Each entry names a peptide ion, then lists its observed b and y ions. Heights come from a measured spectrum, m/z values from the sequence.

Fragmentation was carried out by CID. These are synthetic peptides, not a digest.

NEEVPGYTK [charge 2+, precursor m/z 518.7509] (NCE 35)
[565.298, 100] [y5]|[793.409, 77] [y7]|[472.204, 43] [b4]|[664.366, 38] [y6]|[244.093, 37] [b2]
[373.135, 33] [b3]|[461.729, 20] [y8^2]|[248.160, 4] [y2]|[411.224, 4] [y3]|[789.341, 4] [b7]
[468.245, 3] [y4]|[890.389, 3] [b8]|[283.153, 2] [y5^2]|[332.687, 2] [y6^2]|[397.208, 2] [y7^2]
[569.257, 2] [b5]|[626.278, 2] [b6]|[922.452, 1] [y8]

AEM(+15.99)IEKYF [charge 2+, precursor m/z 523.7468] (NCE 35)
[881.407, 100] [b7]|[329.150, 56] [y2]|[423.707, 56] [y6^2]|[699.371, 38] [y5]|[718.344, 37] [b6]
[586.287, 35] [y4]|[590.249, 35] [b5]|[846.407, 31] [y6]|[348.122, 25] [b3]|[166.086, 23] [y1]
[441.207, 18] [b7^2]|[457.245, 17] [y3]|[488.228, 17] [y7^2]|[201.087, 14] [b2]|[461.206, 14] [b4]
[359.676, 3] [b6^2]|[350.189, 1] [y5^2]

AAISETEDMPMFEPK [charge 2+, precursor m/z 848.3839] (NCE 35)
[748.370, 100] [y6]|[1224.527, 39] [y10]|[994.437, 37] [y8]|[948.398, 36] [b9]|[1452.602, 33] [b13]
[817.357, 29] [b8]|[1323.560, 29] [b12]|[879.410, 27] [y7]|[1123.480, 26] [y9]|[373.208, 17] [y3]
[1440.602, 17] [y12]|[777.347, 16] [y13^2]|[1353.570, 9] [y11]|[720.805, 8] [y12^2]|[520.277, 7] [y4]
[702.330, 7] [b7]|[1176.491, 7] [b11]|[472.240, 6] [b5]|[573.288, 5] [b6]|[244.166, 4] [y2]
[651.317, 4] [y5]|[343.198, 2] [b4]|[612.767, 2] [y10^2]|[812.865, 2] [y14^2]|[1045.451, 2] [b10]
[562.244, 1] [y9^2]

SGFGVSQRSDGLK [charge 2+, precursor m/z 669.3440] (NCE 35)
[1021.470, 100] [b10]|[890.469, 51] [y8]|[317.218, 43] [y3]|[1191.575, 42] [b12]|[523.783, 27] [y10^2]
[597.317, 25] [y11^2]|[1046.559, 12] [y10]|[1078.491, 11] [b11]|[625.828, 10] [y12^2]|[448.219, 9] [b5]
[819.411, 8] [b8]|[349.151, 7] [b4]|[803.437, 7] [y7]|[445.738, 6] [y8^2]|[519.277, 6] [y5]
[495.272, 5] [y9^2]|[675.378, 5] [y6]|[989.537, 5] [y9]|[432.245, 4] [y4]|[906.443, 4] [b9]
[596.291, 3] [b12^2]|[260.197, 2] [y2]|[292.129, 2] [b3]|[402.222, 2] [y7^2]|[539.749, 2] [b11^2]
[1193.627, 2] [y11]

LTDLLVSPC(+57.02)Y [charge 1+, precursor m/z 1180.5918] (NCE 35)
[526.197, 100] [y4]|[742.435, 80] [b7]|[625.265, 65] [y5]|[439.165, 60] [y3]|[655.403, 32] [b6]
[999.518, 27] [b9]|[556.334, 11] [b5]|[738.349, 9] [y6]|[342.112, 8] [y2]|[443.250, 6] [b4]
[851.433, 4] [y7]|[839.487, 3] [b8]|[966.460, 2] [y8]

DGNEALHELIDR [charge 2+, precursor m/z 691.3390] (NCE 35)
[633.826, 100] [y11^2]|[782.416, 67] [y6]|[895.500, 32] [y7]|[645.357, 26] [y5]|[966.537, 21] [y8]
[516.314, 18] [y4]|[737.321, 15] [b7]|[866.364, 12] [b8]|[1207.559, 12] [b11]|[979.448, 9] [b9]
[1092.532, 9] [b10]|[605.315, 8] [y10^2]|[403.230, 7] [y3]|[548.293, 6] [y9^2]|[600.262, 6] [b6]
[290.146, 5] [y2]|[483.772, 5] [y8^2]|[487.178, 5] [b5]|[416.141, 4] [b4]|[1095.579, 4] [y9]
[287.099, 3] [b3]|[391.711, 3] [y6^2]|[448.253, 2] [y7^2]|[433.686, 1] [b8^2]

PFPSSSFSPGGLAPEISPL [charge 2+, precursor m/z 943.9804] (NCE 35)
[1232.595, 100] [b13]|[655.366, 95] [y6]|[726.403, 92] [y7]|[1050.583, 72] [y11]|[1161.557, 69] [b12]
[837.378, 63] [b8]|[1658.806, 34] [b17]|[839.487, 25] [y8]|[1137.615, 25] [y12]|[1571.774, 25] [b16]
[896.509, 21] [y9]|[342.181, 20] [b3]|[750.346, 18] [b7]|[316.187, 14] [y3]|[1048.473, 14] [b11]
[429.213, 11] [b4]|[1284.683, 7] [y13]|[516.245, 6] [b5]|[1642.832, 6] [y17]|[991.452, 4] [b10]
[1329.647, 4] [b14]|[1371.715, 3] [y14]|[1458.690, 3] [b15]|[603.277, 2] [b6]|[953.530, 2] [y10]
[1545.780, 2] [y16]

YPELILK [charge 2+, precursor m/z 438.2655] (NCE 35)
[356.734, 100] [y6^2]|[712.460, 90] [y6]|[615.408, 54] [y5]|[616.334, 20] [b5]|[147.113, 15] [y1]
[261.123, 13] [b2]|[486.365, 13] [y4]|[729.418, 8] [b6]|[373.281, 7] [y3]|[260.197, 6] [y2]
[243.686, 4] [y4^2]|[390.166, 4] [b3]|[503.250, 3] [b4]

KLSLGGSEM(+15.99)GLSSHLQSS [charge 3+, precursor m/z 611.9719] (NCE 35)
[821.417, 100] [b16^2]|[864.933, 26] [b17^2]|[757.388, 10] [b15^2]|[545.284, 9] [b11^2]|[571.283, 7] [y5]
[588.800, 5] [b12^2]|[745.348, 5] [y7]|[531.748, 4] [y10^2]|[772.420, 4] [b8]|[193.082, 3] [y2]
[853.407, 3] [y17^2]|[488.742, 2] [b10^2]|[556.345, 2] [b6]|[596.269, 2] [y11^2]|[658.315, 2] [y6]
[700.846, 2] [b14^2]|[442.302, 1] [b4]|[460.231, 1] [b9^2]|[796.865, 1] [y16^2]|[976.477, 1] [b10]

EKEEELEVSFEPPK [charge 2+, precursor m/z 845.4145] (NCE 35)
[1349.611, 100] [b11]|[341.218, 96] [y3]|[704.361, 88] [y6]|[932.472, 65] [y8]|[803.430, 60] [y7]
[1045.556, 60] [y9]|[1432.684, 46] [y12]|[1174.599, 43] [y10]|[1303.642, 37] [y11]|[986.468, 32] [b8]
[780.893, 24] [y13^2]|[617.329, 14] [y5]|[887.399, 13] [b7]|[387.187, 11] [b3]|[470.261, 11] [y4]
[758.357, 11] [b6]|[1073.500, 11] [b9]|[1220.568, 11] [b10]|[645.273, 7] [b5]|[244.166, 6] [y2]
[516.230, 5] [b4]|[1446.663, 5] [b12]|[723.835, 4] [b12^2]|[772.362, 4] [b13^2]|[258.145, 3] [b2]
[675.309, 3] [b11^2]|[1543.716, 3] [b13]

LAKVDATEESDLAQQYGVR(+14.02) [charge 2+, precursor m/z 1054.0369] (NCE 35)
[1044.521, 100] [b10]|[948.526, 53] [y8]|[961.976, 51] [y17^2]|[1150.585, 45] [y10]|[1695.782, 42] [y15]
[764.405, 35] [y6]|[1408.670, 34] [y12]|[835.442, 33] [y7]|[1509.718, 32] [y13]|[1580.755, 32] [y14]
[1279.628, 31] [y11]|[1159.548, 29] [b11]|[957.489, 26] [b9]|[1343.669, 24] [b13]|[1918.939, 22] [b18]
[508.288, 21] [y4]|[1272.632, 20] [b12]|[527.319, 19] [b5]|[1599.786, 17] [b15]|[1794.850, 17] [y16]
[699.404, 14] [b7]|[828.446, 14] [b8]|[412.292, 13] [b4]|[1063.553, 13] [y9]|[598.356, 11] [b6]
[636.346, 11] [y5]|[1762.849, 10] [b16]|[755.363, 7] [y13^2]|[1471.728, 7] [b14]|[345.224, 5] [y3]
[522.764, 5] [b10^2]|[997.495, 5] [y18^2]|[479.248, 4] [b9^2]|[959.973, 4] [b18^2]|[1819.871, 4] [b17]
[790.881, 3] [y14^2]|[897.929, 3] [y16^2]|[580.278, 2] [b11^2]|[640.318, 2] [y11^2]|[672.338, 2] [b13^2]
[848.395, 2] [y15^2]|[910.439, 2] [b17^2]|[313.223, 1] [b3]

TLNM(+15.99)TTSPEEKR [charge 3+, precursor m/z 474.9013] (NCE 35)
[604.782, 100] [y10^2]|[215.139, 7] [b2]|[547.761, 5] [y9^2]|[661.324, 4] [y11^2]|[329.182, 3] [b3]
[373.196, 2] [y6^2]|[432.257, 2] [y3]|[658.352, 2] [y5]|[303.214, 1] [y2]|[423.719, 1] [y7^2]
[561.299, 1] [y4]